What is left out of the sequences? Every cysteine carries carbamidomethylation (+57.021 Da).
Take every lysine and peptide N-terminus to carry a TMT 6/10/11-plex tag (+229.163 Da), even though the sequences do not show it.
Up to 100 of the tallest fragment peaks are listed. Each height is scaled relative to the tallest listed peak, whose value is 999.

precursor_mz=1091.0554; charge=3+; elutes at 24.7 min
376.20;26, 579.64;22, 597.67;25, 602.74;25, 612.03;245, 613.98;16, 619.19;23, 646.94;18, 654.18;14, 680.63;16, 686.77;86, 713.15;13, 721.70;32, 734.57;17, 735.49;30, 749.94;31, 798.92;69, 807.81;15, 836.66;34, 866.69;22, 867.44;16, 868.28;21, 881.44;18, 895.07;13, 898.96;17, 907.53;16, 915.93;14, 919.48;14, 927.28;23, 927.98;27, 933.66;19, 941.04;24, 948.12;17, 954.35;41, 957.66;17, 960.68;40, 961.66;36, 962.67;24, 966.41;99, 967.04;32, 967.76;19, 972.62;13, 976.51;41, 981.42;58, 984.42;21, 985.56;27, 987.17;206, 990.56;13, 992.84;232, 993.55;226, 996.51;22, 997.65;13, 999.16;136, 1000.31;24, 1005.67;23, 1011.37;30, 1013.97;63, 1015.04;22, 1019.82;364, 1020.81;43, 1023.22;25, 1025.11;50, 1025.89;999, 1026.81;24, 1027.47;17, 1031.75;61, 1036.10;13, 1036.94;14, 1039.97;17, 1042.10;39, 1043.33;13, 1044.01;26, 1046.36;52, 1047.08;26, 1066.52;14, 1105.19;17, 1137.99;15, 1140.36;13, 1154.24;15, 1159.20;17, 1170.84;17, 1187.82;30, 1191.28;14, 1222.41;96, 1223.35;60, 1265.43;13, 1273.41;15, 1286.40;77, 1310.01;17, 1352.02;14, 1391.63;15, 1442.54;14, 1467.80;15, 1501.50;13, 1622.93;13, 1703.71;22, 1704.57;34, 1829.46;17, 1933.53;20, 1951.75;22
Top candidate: GHDDDVS(+79.97)S(+79.97)TS(+79.97)EDDGYPEDM(+15.99)DQDK
Confidence: very low, 35%
Alternative assignments: GHDDDVS(+79.97)S(+79.97)T(+79.97)SEDDGYPEDM(+15.99)DQDK - very low, 20%; GHDDDVSS(+79.97)T(+79.97)S(+79.97)EDDGYPEDM(+15.99)DQDK - very low, 15%; GHDDDVS(+79.97)ST(+79.97)S(+79.97)EDDGYPEDM(+15.99)DQDK - very low, 15%
From protein: WW domain-binding protein 11 (WBP11, Q9Y2W2) | Location: 244-266 | Observed mass: 3270.144 Da
Assignments for the leading candidate: y1+ (376.20), y8++ (612.03), y3+ (619.19), b10-H3PO4++ (686.77), b13-H3PO4++ (866.69), b6+ (868.28), y6+ (996.51), y6+ isotope (997.65), b16-H3PO4++ (1025.11), y8+ (1222.41), y8+ isotope (1223.35), b11-H3PO4+ (1501.50)

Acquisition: The sample comes from Homo sapiens. Recorded for this sample: strain: HEK293T; material: cells; extract: phosphopeptide enrichment (Fe-NTA); fraction: 2. The peptides come from proteins digested with trypsin. Mass spectrometer Orbitrap Fusion Lumos, fragmentation CID. Fragments were measured at unit resolution, so match them within 0.5 m/z.